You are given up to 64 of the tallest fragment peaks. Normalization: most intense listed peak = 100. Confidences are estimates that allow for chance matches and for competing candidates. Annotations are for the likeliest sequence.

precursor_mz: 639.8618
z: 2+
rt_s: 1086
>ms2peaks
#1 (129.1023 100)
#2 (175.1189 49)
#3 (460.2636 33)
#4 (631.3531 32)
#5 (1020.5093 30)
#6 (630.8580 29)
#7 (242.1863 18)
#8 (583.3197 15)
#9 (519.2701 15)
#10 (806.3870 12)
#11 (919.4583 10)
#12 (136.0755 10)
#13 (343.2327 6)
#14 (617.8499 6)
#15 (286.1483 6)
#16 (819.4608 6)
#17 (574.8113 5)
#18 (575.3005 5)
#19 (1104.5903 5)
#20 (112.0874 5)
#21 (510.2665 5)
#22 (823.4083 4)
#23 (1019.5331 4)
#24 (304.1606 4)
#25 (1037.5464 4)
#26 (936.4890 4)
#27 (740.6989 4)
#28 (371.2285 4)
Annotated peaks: 175.1189 -> y1, 304.1606 -> y2, 460.2636 -> y3, 575.3005 -> y4, 823.4083 -> y6, 936.4890 -> y7, 1037.5464 -> y8, 519.2701 -> y8(2+), 583.3197 -> y9(2+), 242.1863 -> b2, 343.2327 -> b3, 819.4608 -> b7, 1104.5903 -> b9, 286.1483 -> y2-H2O, 806.3870 -> y6-NH3, 919.4583 -> y7-NH3, 1019.5331 -> y8-H2O, 1020.5093 -> y8-NH3, 510.2665 -> y8-H2O(2+), 574.8113 -> y9-NH3(2+), 630.8580 -> parent-H2O(2+), 631.3531 -> parent-NH3(2+), 112.0874 -> immonium R-NH3
Likeliest peptide: IKTLTFDRER (0.99)
Modifications: none
Formula: C56H95N17O17
Calculated mass: 1277.7092 Da
Precursor error: -0.1 ppm
Cleavages seen: 8 of 9
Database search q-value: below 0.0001
Source protein: OmpH-like outer membrane protein (CCNA_01991, A0A0H3C992)
Position in protein: 187-196
Observed mass: 1277.709 Da
Order not shown by the fragments: T5-F6

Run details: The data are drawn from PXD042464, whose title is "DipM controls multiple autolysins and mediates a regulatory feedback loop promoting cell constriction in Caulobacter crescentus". The biological material was derived from Caulobacter vibrioides. The study maps protein interaction partners of the cell-division regulator DipM and its autolysin targets in Caulobacter crescentus by crosslinking co-immunoprecipitation and mass spectrometry. These runs belong to the SdpA-FLAG bait experiment, in which the FLAG-tagged lytic transglycosylase SdpA is compared with an untagged SdpA control strain. Formaldehyde-crosslinked cells grown in M2G with xylose were lysed (French press, Triton X-100), anti-FLAG magnetic bead pull-down, on-bead trypsin digestion, C18 cleanup, LC-MS/MS on Q Exactive Plus. Recorded for this sample: strain: NA1000 derivative; material: cells; extract: anti-FLAG co-immunoprecipitation after formaldehyde crosslinking. The digest was prepared with trypsin. Acquisition details: instrument Q Exactive Plus, fragmentation HCD.